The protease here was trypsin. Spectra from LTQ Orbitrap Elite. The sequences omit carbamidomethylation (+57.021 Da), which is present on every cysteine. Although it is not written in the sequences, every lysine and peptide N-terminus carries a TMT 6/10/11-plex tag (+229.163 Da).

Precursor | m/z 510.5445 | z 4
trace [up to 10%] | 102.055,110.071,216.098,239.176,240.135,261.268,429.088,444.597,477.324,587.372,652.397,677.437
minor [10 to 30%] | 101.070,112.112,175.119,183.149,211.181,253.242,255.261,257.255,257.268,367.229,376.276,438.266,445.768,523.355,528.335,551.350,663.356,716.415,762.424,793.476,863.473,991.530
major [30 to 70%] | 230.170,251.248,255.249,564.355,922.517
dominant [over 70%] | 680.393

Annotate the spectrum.
b4 = 680.393 | y3 = 564.355 | cleaved tag = 230.170 | b6 = 922.517 | b5 = 793.476 | y1 = 376.276 | b2 = 438.266 | b3 = 551.350 | a3 = 523.355 | imm Q = 101.070 | b1 = 367.229 | int(SQ) = 216.098 | a4 = 652.397 | y4 = 677.437 | imm H = 110.071 | y2 = 477.324 | imm E = 102.055

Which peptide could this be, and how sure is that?
HAIELESQQPISTK
Est. probability: 99%

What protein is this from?
Multifunctional fusion protein (A0A3Q2EDG7), residues 169 to 182; it is shared, with other genes numbering 1.

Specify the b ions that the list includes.
b1, b2, b3, b4, b5 and b6.

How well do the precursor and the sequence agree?
m/z calculated: 510.5439. Resulting error: +1.2 ppm.